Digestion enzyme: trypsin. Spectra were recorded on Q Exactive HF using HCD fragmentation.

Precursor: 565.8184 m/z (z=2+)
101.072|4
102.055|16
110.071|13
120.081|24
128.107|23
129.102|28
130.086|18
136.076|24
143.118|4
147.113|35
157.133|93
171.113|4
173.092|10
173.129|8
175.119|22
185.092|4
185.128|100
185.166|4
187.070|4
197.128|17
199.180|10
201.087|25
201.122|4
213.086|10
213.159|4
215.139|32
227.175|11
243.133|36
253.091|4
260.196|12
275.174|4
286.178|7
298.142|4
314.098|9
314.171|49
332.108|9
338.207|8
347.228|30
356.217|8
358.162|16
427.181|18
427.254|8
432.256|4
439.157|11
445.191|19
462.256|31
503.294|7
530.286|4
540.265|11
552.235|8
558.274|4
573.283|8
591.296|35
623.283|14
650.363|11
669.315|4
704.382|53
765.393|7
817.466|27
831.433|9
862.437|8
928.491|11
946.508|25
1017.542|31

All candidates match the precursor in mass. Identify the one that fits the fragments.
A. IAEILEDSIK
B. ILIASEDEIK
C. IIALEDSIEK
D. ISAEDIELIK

A, sequence IAEILEDSIK.

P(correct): 0.99
Matched peaks: 147.113 = y1 | 260.196 = y2 | 347.228 = y3 | 462.256 = y4 | 591.296 = y5 | 704.382 = y6 | 817.466 = y7 | 946.508 = y8 | 1017.542 = y9 | 185.128 = b2 | 314.171 = b3 | 427.254 = b4 | 129.102 = y1-H2O | 130.086 = y1-NH3 | 573.283 = y5-H2O | 928.491 = y8-H2O | 157.133 = a2 | 286.178 = a3 | 173.092 = internal AE-CO | 173.129 = internal SI-CO | 199.180 = internal IL-CO | 201.087 = internal AE | 201.122 = internal SI | 215.139 = internal EI-CO | 227.175 = internal IL | 243.133 = internal EI | 314.098 = internal EDS-H2O | 332.108 = internal EDS | 338.207 = internal EIL-H2O | 356.217 = internal EIL | 358.162 = internal LED | 445.191 = internal LEDS | 102.055 = immonium E